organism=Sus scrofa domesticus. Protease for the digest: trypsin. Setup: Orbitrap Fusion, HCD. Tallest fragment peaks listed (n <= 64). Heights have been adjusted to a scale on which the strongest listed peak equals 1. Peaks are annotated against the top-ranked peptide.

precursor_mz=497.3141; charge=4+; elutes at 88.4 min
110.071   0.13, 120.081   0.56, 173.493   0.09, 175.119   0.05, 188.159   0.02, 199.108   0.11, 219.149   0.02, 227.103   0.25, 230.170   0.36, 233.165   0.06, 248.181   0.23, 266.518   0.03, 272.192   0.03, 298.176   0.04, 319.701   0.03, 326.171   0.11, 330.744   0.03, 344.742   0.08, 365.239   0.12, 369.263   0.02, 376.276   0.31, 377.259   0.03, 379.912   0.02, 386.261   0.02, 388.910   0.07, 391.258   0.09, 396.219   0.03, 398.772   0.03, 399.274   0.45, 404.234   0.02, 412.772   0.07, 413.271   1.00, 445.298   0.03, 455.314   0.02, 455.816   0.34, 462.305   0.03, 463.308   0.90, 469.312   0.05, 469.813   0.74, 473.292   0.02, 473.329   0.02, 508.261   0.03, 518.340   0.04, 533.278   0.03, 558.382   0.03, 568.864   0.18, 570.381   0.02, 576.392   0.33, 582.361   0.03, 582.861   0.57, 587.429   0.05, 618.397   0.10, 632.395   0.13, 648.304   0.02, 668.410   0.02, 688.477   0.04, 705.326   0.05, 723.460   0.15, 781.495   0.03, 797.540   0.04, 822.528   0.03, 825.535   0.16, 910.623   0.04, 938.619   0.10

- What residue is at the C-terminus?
  Residue: lysine (K).

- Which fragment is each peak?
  {"imm H": 110.071, "imm F": 120.081, "int. PE-CO": 199.108, "int. PE": 227.103, "tag ion": 230.170, "int. PEV": 326.171, "b2++": 344.742, "y1": 376.276, "b6+++": 388.910, "b3++": 413.271, "y2-H2O": 445.298, "y2": 463.308, "b4++": 469.813, "b5++": 518.340, "y3-H2O": 558.382, "y3": 576.392, "b6++": 582.861, "b1": 587.429, "b7++": 632.395, "b2": 688.477, "y4": 723.460, "a3": 797.540, "y5": 822.528, "b3": 825.535, "a4": 910.623, "b4": 938.619}

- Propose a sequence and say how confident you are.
  (+229.16)-K(+229.16)THIPEVFLSK(+229.16)
Posterior probability: 99%

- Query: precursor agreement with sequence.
  The calculated value is m/z 497.3143, and the resulting error is -0.5 ppm.

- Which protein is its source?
  Vitamin D-binding protein (GC, A0A8D0T3D6), residues 365 to 375; number of other genes with the same peptide: 1.